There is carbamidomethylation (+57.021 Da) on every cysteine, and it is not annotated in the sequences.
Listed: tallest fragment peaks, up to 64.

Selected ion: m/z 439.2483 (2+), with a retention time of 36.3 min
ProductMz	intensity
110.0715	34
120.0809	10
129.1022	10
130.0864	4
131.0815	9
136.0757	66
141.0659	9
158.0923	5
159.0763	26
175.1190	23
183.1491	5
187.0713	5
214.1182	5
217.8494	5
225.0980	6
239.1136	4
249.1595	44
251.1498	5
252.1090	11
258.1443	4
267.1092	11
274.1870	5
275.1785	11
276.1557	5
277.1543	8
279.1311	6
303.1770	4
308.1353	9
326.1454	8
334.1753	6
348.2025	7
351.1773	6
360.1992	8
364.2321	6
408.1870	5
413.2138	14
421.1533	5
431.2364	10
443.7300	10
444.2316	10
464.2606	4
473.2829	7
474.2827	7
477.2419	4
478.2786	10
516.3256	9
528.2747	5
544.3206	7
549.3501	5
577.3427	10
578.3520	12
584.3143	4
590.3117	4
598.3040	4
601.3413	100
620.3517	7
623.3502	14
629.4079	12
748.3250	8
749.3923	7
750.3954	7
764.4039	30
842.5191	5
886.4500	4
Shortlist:
1. LYGLQQR, probability 99%
Modifications: none | Calculated monoisotopic mass: 876.4818 Da | Share of listed intensity explained: 42% | From protein: HAM1-like N-terminal domain-containing protein (A0A0F7SG25) | Residues: 662-668 | Species: Phaffia rhodozyma | Precursor neutral mass: 876.482 Da | Order not shown by the fragments: none
Peak identities: 601.3413 (y5) | 136.0757 (immonium Y) | 249.1595 (a2) | 764.4039 (y6) | 175.1190 (y1) | 431.2364 (y3) | 277.1543 (b2) | 544.3206 (y4) | 334.1753 (b3) | 158.0923 (y1-NH3) | 303.1770 (y2) | 584.3143 (y5-NH3)
Apparently also in the isolation window: IIHNVIPIHEK [z=3] - 276.1557 (y2) | 364.2321 (b3) | 413.2138 (y3) | 478.2786 (b4) | 577.3427 (b5) | 623.3502 (y5)

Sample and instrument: The sample analysed here came from Phaffia rhodozyma. Recorded for this sample: strain: CBS 6938; material: cells; time: 12 h culture; extract: K-ε-GG ubiquitin remnant peptide enrichment. The protease here was trypsin. The spectra come from Q Exactive HF-X, and fragmentation was by HCD.